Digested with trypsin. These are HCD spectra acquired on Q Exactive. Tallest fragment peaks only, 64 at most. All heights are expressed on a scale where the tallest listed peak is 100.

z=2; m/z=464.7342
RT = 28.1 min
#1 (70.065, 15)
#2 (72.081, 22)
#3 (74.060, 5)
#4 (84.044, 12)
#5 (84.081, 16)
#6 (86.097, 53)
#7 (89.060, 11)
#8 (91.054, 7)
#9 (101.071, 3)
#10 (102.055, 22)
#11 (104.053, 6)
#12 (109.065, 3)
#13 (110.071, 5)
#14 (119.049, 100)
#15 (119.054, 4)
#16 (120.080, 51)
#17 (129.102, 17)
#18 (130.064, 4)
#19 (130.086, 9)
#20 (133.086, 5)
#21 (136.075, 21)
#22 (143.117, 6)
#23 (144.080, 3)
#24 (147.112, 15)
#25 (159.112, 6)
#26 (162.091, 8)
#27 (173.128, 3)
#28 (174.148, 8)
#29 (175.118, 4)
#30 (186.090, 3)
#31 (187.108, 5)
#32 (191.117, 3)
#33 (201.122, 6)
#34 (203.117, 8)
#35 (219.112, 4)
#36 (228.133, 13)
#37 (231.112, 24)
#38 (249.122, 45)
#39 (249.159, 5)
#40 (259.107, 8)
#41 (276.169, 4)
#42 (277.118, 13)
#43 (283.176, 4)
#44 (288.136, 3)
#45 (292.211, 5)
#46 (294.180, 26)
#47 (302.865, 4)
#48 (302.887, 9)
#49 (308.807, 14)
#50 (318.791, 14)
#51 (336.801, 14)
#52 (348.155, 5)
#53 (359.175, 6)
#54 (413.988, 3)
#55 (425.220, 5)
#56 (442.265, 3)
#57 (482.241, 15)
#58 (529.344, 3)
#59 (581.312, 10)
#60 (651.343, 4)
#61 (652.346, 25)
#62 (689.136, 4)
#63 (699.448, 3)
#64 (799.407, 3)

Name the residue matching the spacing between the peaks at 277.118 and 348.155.
Measured gap 71.037 versus residue mass 71.037: a match to alanine (A).

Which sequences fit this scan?
#1 (ac)-SFAVGMFK (good)

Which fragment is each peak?
72.081 -> V immonium; 84.081 -> K-NH3 immonium; 102.055 -> a1; 104.053 -> M immonium; 120.080 -> F immonium; 129.102 -> y1-H2O; 130.086 -> y1-NH3; 147.112 -> y1; 228.133 -> int(AVG); 249.122 -> a2; 259.107 -> b2-H2O; 276.169 -> y2-H2O; 277.118 -> b2; 288.136 -> int(VGM); 294.180 -> y2; 348.155 -> b3; 359.175 -> int(AVGM); 425.220 -> y3; 482.241 -> y4; 581.312 -> y5; 652.346 -> y6; 799.407 -> y7

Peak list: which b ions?
b2 and b3.